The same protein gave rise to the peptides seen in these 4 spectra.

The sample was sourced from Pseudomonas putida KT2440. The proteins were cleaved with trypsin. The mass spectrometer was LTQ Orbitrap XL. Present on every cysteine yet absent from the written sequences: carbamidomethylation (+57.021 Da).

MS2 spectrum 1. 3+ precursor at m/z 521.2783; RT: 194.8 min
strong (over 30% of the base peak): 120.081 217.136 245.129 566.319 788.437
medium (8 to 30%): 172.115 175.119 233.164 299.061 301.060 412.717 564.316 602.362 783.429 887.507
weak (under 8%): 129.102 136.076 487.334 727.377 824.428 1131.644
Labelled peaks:
- y1, 175.119
- y4, 487.334
- y5, 602.362
- y6, 788.437
- y7, 887.507
- y9, 1131.644
- y9(2+), 566.319
- b2, 245.129
- a2, 217.136
- immonium F, 120.081
What it could be: {"MLGEPFVWDALKR": "very strong"}

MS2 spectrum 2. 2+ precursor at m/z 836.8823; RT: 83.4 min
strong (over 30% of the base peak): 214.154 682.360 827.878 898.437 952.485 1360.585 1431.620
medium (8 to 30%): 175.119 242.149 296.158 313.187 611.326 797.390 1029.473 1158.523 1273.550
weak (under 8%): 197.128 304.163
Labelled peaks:
- y1, 175.119
- y2, 304.163
- y5, 611.326
- y6, 682.360
- y7, 797.390
- y8, 898.437
- y9, 1029.473
- y10, 1158.523
- y11, 1273.550
- y12, 1360.585
- y13, 1431.620
- b2, 242.149
- b3, 313.187
- b3-NH3, 296.158
- a2, 214.154
- parent-H2O(2+), 827.878
What it could be: {"QLASDEMTDAGHIER": "very strong"}

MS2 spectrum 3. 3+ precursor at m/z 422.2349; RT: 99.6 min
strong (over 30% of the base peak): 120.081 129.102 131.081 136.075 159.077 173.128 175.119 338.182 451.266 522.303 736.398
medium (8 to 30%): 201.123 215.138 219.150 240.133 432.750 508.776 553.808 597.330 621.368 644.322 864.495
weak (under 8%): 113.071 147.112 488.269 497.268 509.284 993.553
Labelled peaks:
- y1, 175.119
- y2, 338.182
- y3, 451.266
- y4, 522.303
- y5, 621.368
- y6, 736.398
- y7, 864.495
- y7(2+), 432.750
- y8(2+), 497.268
- y9(2+), 553.808
- y10(2+), 597.330
- b2, 159.077
- b6, 644.322
- y8-H2O(2+), 488.269
- a2, 131.081
- int SL-CO, 173.128
- int SL, 201.123
- immonium Y, 136.075
What it could be: {"ASLEKDVALYR": "very strong"}

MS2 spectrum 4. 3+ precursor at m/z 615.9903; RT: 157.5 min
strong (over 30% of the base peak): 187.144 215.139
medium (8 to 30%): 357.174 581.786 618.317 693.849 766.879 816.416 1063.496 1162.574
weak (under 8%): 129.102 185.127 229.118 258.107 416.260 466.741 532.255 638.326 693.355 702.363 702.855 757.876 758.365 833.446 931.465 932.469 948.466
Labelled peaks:
- y4, 416.260
- y6, 618.317
- y8, 833.446
- y9, 948.466
- y10, 1063.496
- y10(2+), 532.255
- y11, 1162.574
- y11(2+), 581.786
- y12(2+), 638.326
- y13(2+), 702.363
- y14(2+), 766.879
- y15(2+), 816.416
- b2, 215.139
- y13-H2O(2+), 693.355
- y13-NH3(2+), 693.849
- y14-H2O(2+), 757.876
- y14-NH3(2+), 758.365
- a2, 187.144
- int VE, 229.118
- int EQ, 258.107
- int VEQ, 357.174
What it could be: {"TLVEQLVDDSKSDAVAR": "very strong"}

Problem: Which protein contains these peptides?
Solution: endopeptidase La (PP_0680, Q88Q18).

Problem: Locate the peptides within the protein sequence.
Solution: ASLEKDVALYR (167-177), TLVEQLVDDSKSDAVAR (281-297), MLGEPFVWDALKR (371-383), QLASDEMTDAGHIER (518-532).

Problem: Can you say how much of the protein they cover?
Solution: Coverage by residue: 56 of 812 (7%).